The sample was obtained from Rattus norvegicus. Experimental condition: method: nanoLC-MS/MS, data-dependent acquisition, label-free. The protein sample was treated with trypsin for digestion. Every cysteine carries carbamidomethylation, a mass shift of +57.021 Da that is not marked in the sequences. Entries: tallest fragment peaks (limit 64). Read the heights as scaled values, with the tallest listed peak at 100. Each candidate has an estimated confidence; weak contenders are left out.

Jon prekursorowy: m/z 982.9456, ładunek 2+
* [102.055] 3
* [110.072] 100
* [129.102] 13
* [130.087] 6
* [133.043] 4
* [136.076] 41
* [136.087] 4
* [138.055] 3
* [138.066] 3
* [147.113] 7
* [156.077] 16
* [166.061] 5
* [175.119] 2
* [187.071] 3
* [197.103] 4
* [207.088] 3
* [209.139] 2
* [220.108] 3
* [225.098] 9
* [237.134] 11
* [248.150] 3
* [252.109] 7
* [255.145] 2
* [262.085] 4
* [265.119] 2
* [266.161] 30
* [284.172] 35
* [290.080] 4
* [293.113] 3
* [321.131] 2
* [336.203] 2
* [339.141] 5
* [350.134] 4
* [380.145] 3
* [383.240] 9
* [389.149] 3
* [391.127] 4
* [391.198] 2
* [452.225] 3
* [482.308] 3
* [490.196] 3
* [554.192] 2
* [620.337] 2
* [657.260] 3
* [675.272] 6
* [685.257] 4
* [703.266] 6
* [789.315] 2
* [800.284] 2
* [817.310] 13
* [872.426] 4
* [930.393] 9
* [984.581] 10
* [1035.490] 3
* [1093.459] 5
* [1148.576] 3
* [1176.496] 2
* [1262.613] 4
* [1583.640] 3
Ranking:
#1 ADYESHNLYTCEVVHK (confidence 99%)
Formula: C85H125N23O29S
Monoisotopic mass: 1963.8734 Da
Cleavages seen: 10 of 15
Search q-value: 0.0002
Observed mass: 1963.877 Da
Ions assigned: 102.055: imm. E, 110.072: imm. H, 129.102: y(1)-H2O, 130.087: y(1)-NH3, 133.043: imm. C(cam), 136.076: imm. Y, 147.113: y(1), 187.071: b(2), 197.103: internal SH-CO, 207.088: internal SH-H2O, 209.139: internal VH-CO, 225.098: internal SH, 237.134: internal VH, 252.109: internal HN, 262.085: internal TC, 265.119: internal YT, 266.161: y(2)-H2O, 284.172: y(2), 290.080: internal CE, 293.113: internal YE, 321.131: internal SHN-H2O, 336.203: internal VVH, 339.141: internal SHN, 350.134: b(3), 380.145: internal YES, 383.240: y(3), 389.149: internal CEV, 391.127: internal TCE, 391.198: internal NLY, 452.225: internal SHNL, 482.308: y(4), 490.196: internal TCEV, 554.192: internal YTCE, 675.272: a(6), 685.257: b(6)-H2O, 703.266: b(6), 789.315: a(7), 800.284: b(7)-NH3, 817.310: b(7), 872.426: y(7), 930.393: b(8), 1035.490: y(8), 1093.459: b(9), 1148.576: y(9), 1176.496: b(10)-H2O, 1262.613: y(10)